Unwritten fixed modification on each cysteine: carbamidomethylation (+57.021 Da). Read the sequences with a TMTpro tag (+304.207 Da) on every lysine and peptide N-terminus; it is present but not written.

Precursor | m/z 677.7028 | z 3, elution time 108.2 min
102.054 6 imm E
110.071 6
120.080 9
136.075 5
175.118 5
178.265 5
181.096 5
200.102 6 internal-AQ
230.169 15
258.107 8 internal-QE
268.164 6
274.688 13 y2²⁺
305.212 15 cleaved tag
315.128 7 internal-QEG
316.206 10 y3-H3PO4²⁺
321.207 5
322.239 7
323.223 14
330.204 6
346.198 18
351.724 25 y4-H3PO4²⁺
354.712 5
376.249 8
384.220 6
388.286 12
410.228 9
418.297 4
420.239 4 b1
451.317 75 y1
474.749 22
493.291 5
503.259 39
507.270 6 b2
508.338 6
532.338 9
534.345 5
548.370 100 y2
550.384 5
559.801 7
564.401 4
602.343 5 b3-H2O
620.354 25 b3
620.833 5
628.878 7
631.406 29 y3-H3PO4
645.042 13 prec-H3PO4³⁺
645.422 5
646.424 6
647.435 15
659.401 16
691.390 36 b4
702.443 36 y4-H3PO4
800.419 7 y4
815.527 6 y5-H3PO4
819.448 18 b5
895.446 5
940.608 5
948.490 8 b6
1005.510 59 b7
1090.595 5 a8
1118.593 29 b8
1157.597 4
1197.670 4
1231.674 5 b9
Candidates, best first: {"DSLAQEGLLAT[Phospho]PK": "very strong"}
Modifications: phosphorylation on T11
Chemical formula: C74[13C]14H150N17[15N]4O30P
Calculated mass: 2030.0946 Da
Precursor mass error: -4.0 ppm
Explained intensity: 64%
Bond coverage: 11 of 12
Observed mass: 2030.087 Da
Cleavage: one end was not made by the enzyme
Order not fixed by the main ion series: A10-T11

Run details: Sample conditions: fraction: 6. The proteins were cleaved with trypsin. Method used for fragmentation: HCD.